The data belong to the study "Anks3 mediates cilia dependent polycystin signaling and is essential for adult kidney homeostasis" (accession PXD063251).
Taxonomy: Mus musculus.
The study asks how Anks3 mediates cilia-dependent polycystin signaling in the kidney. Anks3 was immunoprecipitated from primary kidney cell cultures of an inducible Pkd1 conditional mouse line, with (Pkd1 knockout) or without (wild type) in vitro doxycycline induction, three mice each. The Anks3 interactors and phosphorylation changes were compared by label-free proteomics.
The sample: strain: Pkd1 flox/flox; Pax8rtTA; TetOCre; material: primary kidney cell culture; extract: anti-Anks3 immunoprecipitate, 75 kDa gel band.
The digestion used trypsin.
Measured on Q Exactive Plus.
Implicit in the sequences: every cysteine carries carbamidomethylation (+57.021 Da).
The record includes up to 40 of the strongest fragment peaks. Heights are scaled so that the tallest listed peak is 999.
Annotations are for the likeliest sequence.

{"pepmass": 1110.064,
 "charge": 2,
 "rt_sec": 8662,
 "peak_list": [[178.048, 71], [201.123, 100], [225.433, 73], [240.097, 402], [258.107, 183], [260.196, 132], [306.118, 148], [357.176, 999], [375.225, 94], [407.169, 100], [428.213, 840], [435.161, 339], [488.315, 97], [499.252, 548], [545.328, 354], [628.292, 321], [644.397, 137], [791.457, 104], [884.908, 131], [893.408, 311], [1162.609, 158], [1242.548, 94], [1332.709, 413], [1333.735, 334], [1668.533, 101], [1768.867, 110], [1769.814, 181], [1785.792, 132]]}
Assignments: b2-H2O = 240.097 | b2 = 258.107 | y2 = 260.196 | b3 = 357.176 | y3 = 375.225 | b4 = 428.213 | b5 = 499.252 | y5 = 545.328 | b6 = 628.292 | y6 = 644.397 | y7 = 791.457 | y10 = 1162.609 | y12 = 1332.709
Candidates:
1) (+42.01)-SQVAAESTAGLDQQFVGLDLK - near certain
Molecular formula: C96H155N25O35; Explained intensity: 67%; Bond coverage: 12 of 20; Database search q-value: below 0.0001; Taxon: Mus musculus; Order not fixed by the main ion series: S1-Q2, S7-A9, G10-L11, D12-Q14, G17-L18, L20-K21